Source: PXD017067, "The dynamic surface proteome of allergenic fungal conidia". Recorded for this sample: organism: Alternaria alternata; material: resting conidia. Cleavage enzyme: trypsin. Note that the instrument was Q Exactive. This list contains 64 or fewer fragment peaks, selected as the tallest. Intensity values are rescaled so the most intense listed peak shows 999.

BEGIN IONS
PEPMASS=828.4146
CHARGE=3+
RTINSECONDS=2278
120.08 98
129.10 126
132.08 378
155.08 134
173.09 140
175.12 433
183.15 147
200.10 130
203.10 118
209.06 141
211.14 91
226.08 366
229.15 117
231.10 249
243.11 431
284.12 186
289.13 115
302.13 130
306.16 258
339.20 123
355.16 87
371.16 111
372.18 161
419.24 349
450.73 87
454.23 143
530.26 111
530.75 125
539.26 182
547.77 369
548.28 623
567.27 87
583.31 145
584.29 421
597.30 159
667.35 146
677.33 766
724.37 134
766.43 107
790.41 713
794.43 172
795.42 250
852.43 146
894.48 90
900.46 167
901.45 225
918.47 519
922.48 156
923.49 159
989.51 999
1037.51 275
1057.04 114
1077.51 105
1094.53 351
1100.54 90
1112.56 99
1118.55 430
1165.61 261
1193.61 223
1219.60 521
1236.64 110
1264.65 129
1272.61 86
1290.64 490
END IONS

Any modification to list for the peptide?
No modifications to list.

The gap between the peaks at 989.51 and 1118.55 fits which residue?
With a residue mass of 129.04, glutamate (E) matches the gap of 129.04.

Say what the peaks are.
y1 at 175.12, y2 at 306.16, y3 at 419.24, y4 at 548.28, y5 at 677.33, y6 at 790.41, y7 at 918.47, y8 at 989.51, y9 at 1118.55, y10 at 1219.60, y11 at 1290.64, y19++ at 1057.04, b2 at 243.11, b3 at 371.16, b5 at 584.29, b7 at 794.43, b8 at 922.48, b9 at 1037.51, b10 at 1094.53, b10++ at 547.77, b11 at 1193.61, b11++ at 597.30, b12 at 1264.65, y2-NH3 at 289.13, y7-H2O at 900.46, y7-NH3 at 901.45, y7-H2O++ at 450.73, y9-H2O at 1100.54, y20-NH3++ at 1112.56, b2-NH3 at 226.08, b5-NH3 at 567.27, b10-NH3 at 1077.51, b10-NH3++ at 539.26, a7 at 766.43, a8 at 894.48, a11 at 1165.61, a12 at 1236.64, internal-AT-H2O at 155.08, internal-AT at 173.09, internal-PL-CO at 183.15, internal-AQ at 200.10, internal-TE-CO at 203.10, internal-PL at 211.14, internal-TE at 231.10, internal-ATE-H2O at 284.12, internal-ATE at 302.13, internal-PLQ at 339.20, internal-IEE at 372.18, internal-PLQD at 454.23, b8 isotope at 923.49

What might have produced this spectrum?
NQQGRPLQDGVATEAQIEEIMR
Est. probability: 0.99